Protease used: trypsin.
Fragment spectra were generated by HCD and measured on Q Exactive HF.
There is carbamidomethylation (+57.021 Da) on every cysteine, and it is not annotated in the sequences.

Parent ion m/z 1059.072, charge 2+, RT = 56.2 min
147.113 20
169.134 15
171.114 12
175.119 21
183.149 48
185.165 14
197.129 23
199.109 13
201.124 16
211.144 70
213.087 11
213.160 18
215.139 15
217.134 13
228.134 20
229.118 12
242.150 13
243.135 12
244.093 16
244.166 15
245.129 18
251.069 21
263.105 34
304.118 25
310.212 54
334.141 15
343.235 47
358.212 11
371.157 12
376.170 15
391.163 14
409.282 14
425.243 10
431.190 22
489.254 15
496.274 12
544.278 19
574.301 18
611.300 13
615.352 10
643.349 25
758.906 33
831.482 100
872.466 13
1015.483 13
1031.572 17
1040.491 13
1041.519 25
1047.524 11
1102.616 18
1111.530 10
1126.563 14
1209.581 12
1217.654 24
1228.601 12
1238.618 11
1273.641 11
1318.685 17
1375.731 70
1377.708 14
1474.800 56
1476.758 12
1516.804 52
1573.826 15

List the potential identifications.
- DAFPLVVGTDASIPFMLPVK - 0.99

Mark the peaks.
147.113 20 y1
169.134 15 ?
171.114 12 ?
175.119 21 ?
183.149 48 ?
185.165 14 ?
197.129 23 ?
199.109 13 ?
201.124 16 ?
211.144 70 ?
213.087 11 ?
213.160 18 ?
215.139 15 ?
217.134 13 ?
228.134 20 ?
229.118 12 ?
242.150 13 ?
243.135 12 ?
244.093 16 ?
244.166 15 ?
245.129 18 ?
251.069 21 ?
263.105 34 ?
304.118 25 ?
310.212 54 internal PLV
334.141 15 b3
343.235 47 y3
358.212 11 internal FPL
371.157 12 ?
376.170 15 internal PFM
391.163 14 ?
409.282 14 internal PLVV
425.243 10 ?
431.190 22 b4
489.254 15 internal IPFM
496.274 12 ?
544.278 19 b5
574.301 18 ?
611.300 13 ?
615.352 10 a6
643.349 25 b6
758.906 33 ?
831.482 100 y7
872.466 13 ?
1015.483 13 ?
1031.572 17 ?
1040.491 13 ?
1041.519 25 ?
1047.524 11 ?
1102.616 18 ?
1111.530 10 ?
1126.563 14 ?
1209.581 12 ?
1217.654 24 y11
1228.601 12 ?
1238.618 11 ?
1273.641 11 ?
1318.685 17 ?
1375.731 70 y13
1377.708 14 ?
1474.800 56 y14
1476.758 12 ?
1516.804 52 ?
1573.826 15 ?

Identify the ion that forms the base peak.
m/z 831.482 is labelled y7, which refers to the last 7 residues (PFMLPVK), charge 1+.

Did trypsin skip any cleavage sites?
No.

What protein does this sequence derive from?
Gamma-glutamylcyclotransferase family protein (pdam_00001504, A0A3M6U4W8, Pocillopora damicornis), residues 50 to 69 (other genes whose proteins hold it: 1).

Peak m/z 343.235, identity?
Ion y3 is the peak at m/z 343.235: the last 3 residues (PVK), charge 1+.